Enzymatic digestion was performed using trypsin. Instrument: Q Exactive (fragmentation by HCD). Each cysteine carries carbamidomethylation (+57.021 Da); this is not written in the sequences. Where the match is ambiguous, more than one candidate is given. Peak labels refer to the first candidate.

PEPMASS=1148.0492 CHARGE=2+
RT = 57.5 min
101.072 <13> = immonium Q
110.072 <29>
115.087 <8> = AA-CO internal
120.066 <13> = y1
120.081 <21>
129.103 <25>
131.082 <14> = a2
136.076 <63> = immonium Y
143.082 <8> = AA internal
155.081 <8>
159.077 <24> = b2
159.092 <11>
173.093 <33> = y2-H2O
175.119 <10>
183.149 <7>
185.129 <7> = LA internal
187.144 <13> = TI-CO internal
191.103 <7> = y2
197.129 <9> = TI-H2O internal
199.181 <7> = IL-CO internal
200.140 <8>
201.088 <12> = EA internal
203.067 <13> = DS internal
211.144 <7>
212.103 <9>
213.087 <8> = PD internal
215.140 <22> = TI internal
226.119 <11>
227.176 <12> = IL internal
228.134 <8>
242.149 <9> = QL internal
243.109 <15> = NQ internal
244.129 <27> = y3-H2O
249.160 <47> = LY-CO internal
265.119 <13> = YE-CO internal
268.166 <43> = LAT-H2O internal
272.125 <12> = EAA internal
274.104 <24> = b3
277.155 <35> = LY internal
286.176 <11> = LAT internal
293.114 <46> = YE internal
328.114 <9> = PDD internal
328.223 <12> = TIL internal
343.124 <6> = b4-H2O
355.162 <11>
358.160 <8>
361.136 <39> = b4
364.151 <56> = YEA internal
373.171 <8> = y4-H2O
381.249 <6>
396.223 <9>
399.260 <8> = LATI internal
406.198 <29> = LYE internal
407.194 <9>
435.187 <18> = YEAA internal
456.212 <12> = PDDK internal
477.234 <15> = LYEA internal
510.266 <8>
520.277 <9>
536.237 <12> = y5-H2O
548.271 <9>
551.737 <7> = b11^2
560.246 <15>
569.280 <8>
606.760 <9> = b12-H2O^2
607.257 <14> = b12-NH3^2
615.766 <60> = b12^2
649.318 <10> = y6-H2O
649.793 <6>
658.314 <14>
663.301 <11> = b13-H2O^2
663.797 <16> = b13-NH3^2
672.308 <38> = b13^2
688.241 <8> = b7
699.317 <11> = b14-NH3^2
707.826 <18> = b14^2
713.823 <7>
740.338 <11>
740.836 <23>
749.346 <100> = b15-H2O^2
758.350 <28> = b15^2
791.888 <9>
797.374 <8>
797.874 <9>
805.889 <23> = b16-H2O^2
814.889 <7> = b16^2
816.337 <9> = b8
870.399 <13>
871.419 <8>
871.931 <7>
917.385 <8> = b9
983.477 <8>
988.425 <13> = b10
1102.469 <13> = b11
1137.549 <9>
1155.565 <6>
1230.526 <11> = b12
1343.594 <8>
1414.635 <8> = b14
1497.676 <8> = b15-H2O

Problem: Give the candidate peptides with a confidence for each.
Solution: SADSPDDKTANQLATILYEAAT - 0.99

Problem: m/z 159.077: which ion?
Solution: The annotation at m/z 159.077 is b2, which stands for the first 2 residues (SA), charge 1+.

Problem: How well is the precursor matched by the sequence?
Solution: Error in ppm: -3.3 (calculated m/z 1148.0530).